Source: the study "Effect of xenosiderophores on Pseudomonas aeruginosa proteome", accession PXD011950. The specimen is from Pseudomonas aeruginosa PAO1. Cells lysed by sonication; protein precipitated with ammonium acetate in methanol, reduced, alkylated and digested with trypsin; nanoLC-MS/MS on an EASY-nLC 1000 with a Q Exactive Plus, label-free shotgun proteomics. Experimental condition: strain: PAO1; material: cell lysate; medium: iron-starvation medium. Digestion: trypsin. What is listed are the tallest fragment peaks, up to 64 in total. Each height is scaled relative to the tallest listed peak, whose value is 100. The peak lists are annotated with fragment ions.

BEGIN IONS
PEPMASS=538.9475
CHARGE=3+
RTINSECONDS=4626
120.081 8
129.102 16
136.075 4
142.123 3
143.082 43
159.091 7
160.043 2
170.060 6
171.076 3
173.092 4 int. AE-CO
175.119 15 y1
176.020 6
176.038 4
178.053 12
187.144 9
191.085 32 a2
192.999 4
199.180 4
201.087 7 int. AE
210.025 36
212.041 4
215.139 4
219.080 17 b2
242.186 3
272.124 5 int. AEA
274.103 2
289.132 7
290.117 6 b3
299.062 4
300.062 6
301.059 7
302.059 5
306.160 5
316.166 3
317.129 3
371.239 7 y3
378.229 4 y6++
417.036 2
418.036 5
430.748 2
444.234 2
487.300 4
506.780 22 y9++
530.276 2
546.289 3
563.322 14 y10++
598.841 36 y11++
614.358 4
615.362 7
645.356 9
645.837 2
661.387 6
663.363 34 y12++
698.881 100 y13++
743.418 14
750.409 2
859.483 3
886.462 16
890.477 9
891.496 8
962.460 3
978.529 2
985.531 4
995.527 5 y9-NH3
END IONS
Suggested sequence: SMAEAIGAERVEPVR, probability 0.99
Modified residues: none
Formula: C67H115N21O23S
Theoretical neutral mass: 1613.8195 Da
Precursor error: +0.7 ppm
Protein: Pyoverdine synthetase D (pvdD, Q9I182)
Location: 2406-2420
Observed mass: 1613.821 Da
Order not fixed by the main ion series: S1-M2, G7-E9, R10-E12, P13-V14